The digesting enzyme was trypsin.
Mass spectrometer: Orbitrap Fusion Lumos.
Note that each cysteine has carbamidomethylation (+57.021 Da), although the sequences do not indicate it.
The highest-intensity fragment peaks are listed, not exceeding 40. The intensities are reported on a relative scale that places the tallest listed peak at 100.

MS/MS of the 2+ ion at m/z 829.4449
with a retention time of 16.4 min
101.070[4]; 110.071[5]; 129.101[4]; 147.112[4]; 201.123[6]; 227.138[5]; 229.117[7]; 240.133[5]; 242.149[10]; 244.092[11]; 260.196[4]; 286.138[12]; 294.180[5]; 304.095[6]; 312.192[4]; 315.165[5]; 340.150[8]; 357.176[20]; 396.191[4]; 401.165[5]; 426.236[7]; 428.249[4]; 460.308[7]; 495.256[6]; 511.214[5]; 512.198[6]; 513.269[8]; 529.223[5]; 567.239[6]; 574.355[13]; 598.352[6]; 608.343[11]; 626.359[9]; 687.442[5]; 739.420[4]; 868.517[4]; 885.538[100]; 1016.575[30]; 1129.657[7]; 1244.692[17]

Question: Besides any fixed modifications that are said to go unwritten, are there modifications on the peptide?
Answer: None.

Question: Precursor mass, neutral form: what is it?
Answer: By the relation M = (m/z − 1.00728) × 2, M is 1656.875 Da.

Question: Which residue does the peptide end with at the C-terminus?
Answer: K = lysine.

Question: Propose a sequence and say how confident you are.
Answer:
1. GDLQDLMPTINSLIK (confidence 0.99)

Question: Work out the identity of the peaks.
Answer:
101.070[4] imm. Q; 110.071[5] ?; 129.101[4] y1-H2O; 147.112[4] y1; 201.123[6] internal-SL; 227.138[5] ?; 229.117[7] internal-DL; 240.133[5] ?; 242.149[10] internal-LQ; 244.092[11] internal-QD; 260.196[4] y2; 286.138[12] b3; 294.180[5] internal-PTI-H2O; 304.095[6] ?; 312.192[4] internal-PTI; 315.165[5] internal-INS; 340.150[8] ?; 357.176[20] internal-DLQ; 396.191[4] b4-H2O; 401.165[5] ?; 426.236[7] internal-PTIN; 428.249[4] internal-INSL; 460.308[7] y4; 495.256[6] ?; 511.214[5] b5-H2O; 512.198[6] b5-NH3; 513.269[8] ?; 529.223[5] b5; 567.239[6] ?; 574.355[13] y5; 598.352[6] ?; 608.343[11] ?; 626.359[9] ?; 687.442[5] y6; 739.420[4] ?; 868.517[4] y8-NH3; 885.538[100] y8; 1016.575[30] y9; 1129.657[7] y10; 1244.692[17] y11